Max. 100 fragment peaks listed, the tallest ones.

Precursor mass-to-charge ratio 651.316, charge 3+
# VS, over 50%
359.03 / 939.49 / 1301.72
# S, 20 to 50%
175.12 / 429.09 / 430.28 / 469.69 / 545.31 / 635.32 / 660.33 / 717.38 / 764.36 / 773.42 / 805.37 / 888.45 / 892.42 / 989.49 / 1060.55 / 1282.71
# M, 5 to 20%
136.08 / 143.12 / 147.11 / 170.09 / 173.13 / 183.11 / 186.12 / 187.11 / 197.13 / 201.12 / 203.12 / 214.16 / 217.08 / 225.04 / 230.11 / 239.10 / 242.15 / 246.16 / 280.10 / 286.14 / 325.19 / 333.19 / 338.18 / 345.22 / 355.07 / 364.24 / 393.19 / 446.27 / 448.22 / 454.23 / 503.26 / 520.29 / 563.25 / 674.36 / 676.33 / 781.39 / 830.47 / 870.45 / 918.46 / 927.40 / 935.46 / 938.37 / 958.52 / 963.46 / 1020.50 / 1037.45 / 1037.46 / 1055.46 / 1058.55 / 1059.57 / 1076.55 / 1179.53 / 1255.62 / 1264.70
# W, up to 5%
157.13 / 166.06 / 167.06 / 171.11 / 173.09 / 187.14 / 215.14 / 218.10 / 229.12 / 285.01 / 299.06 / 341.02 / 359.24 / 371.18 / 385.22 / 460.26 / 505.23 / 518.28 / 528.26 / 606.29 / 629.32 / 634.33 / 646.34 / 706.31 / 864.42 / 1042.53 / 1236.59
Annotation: [(136.08, "imm. Y"), (175.12, "y1"), (246.16, "y2"), (359.24, "y3"), (430.28, "y4"), (503.26, "b4-NH3"), (520.29, "b4"), (545.31, "y5"), (635.32, "b5"), (660.33, "y6"), (764.36, "b6"), (773.42, "y7"), (888.45, "y8"), (892.42, "b7"), (935.46, "a8"), (963.46, "b8"), (989.49, "y9"), (1179.53, "b10")]
Peptide candidates: {"TRYVDEQATDLDDALAR": 0.99}
Modified residues: none
Molecular formula: C81H130N24O32
Share of listed intensity explained: 32%
Backbone bonds with an ion: 13 of 16
Measured neutral mass: 1950.926 Da
Order not fixed by the main ion series: T1-V4

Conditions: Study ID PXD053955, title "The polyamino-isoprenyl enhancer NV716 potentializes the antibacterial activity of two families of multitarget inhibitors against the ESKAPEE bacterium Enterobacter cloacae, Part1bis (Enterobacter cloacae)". The specimen is from Enterobacter cloacae. The study tests whether the membrane-permeabilizing enhancer NV716 lets oxadiazolone (OX) and cyclipostin/cyclophostin (CyC) inhibitors act on Enterobacter cloacae. It identifies their protein targets by click-chemistry activity-based protein profiling. Cultures were treated with alkyne probes iBPyneOX or CyC32yne plus NV716, or DMSO plus NV716 as the control. Biotin-clicked proteins were enriched on streptavidin and compared by label-free quantification. Experimental condition: strain: ATCC 23355; material: cell lysate; extract: streptavidin enrichment of click-labelled proteins. The protein sample was treated with trypsin for digestion. Recorded on Q Exactive Plus. Peaks come from MaxQuant's processed lists, in which most multiply charged fragments are given as 1+.